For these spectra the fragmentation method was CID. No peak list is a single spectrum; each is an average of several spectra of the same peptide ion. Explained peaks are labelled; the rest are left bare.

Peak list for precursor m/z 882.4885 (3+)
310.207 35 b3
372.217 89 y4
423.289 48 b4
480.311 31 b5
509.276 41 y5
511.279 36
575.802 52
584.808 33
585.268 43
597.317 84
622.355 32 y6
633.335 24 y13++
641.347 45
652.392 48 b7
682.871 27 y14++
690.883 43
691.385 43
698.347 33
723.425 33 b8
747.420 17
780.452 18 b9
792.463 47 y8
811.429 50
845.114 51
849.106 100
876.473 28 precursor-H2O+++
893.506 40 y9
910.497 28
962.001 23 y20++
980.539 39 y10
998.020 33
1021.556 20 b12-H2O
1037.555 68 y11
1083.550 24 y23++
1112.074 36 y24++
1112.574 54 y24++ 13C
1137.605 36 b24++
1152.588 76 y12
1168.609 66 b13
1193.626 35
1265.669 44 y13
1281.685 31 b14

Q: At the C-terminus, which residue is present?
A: Lysine, symbol K.

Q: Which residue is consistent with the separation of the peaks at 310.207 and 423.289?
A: The distance between the peaks is 113.082, which fits the residue mass of leucine or isoleucine (L/I), 113.084.

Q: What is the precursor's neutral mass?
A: 2644.444 Da, i.e. (m/z − 1.00728) × 3.

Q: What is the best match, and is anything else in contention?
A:
#1 LPVLGTAAGGTTEIVLDGSTGLLHPAGK, probability 0.95

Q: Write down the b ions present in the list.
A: b3, b4, b5, b7, b8, b9, b13, b14 and b24.